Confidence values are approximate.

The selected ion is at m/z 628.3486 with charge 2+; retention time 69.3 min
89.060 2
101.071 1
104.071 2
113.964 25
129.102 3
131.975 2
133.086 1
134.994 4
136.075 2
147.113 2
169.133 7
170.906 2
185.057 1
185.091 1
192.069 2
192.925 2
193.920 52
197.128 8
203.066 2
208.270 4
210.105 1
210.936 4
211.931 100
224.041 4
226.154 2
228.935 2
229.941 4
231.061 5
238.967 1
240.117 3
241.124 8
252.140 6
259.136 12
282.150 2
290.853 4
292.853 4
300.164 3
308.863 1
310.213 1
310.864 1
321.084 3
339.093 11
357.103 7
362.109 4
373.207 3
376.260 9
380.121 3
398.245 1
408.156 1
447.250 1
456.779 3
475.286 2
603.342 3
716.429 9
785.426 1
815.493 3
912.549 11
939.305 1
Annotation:
101.071 → imm Q
129.102 → y(1)-18
147.113 → y(1)
203.066 → a(2)
231.061 → b(2)
456.779 → y(9)^2
475.286 → y(5)
603.342 → y(6)
716.429 → y(7)
815.493 → y(8)
912.549 → y(9)
Suggested sequence: DDIPVIQGSALK [90%]
PTMs: none | Calculated monoisotopic mass: 1254.6820 Da | Share of listed intensity explained: 12% | Bond coverage: 7 of 11 | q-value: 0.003 | Protein's organism: Desulfovibrio ferrophilus | Precursor neutral mass: 1254.683 Da | Order not fixed by the main ion series: G8-L11

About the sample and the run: Biological source: Desulfovibrio ferrophilus. The study looks for proteins that may take part in cathodic electron uptake by the iron-corroding sulfate reducer Desulfovibrio ferrophilus IS5. Whole-cell proteomes were profiled. Sample conditions: strain: IS5; material: whole cells. Proteolysis: trypsin. MS used: Q Exactive HF.